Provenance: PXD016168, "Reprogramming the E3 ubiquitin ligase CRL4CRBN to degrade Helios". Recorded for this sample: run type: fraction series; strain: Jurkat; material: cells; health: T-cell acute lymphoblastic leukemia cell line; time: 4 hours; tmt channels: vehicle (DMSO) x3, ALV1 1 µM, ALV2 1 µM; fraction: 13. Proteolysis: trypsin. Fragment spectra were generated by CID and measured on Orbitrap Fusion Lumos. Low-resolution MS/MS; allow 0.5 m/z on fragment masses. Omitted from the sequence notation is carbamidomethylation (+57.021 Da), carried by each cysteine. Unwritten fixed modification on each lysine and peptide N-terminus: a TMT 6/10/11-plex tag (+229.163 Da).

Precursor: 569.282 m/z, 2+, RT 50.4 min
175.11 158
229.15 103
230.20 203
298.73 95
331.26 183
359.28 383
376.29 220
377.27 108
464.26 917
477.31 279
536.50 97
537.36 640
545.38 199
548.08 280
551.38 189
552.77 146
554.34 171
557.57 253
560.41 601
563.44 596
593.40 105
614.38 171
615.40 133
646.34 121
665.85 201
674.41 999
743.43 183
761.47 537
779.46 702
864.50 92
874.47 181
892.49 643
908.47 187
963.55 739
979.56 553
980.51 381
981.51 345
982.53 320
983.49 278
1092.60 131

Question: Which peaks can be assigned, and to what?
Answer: 175.11 (y1); 229.15 (y2-17); 331.26 (a1); 359.28 (b1); 377.27 (y3); 464.26 (y4); 545.38 (b2); 560.41 (precursor-18^2); 593.40 (y5); 646.34 (a3); 674.41 (b3); 743.43 (b4-18); 761.47 (b4); 779.46 (y6); 864.50 (a5); 874.47 (b5-18); 892.49 (b5); 963.55 (b6)

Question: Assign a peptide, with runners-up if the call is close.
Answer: {"EWESMAR": "confident, 99%"}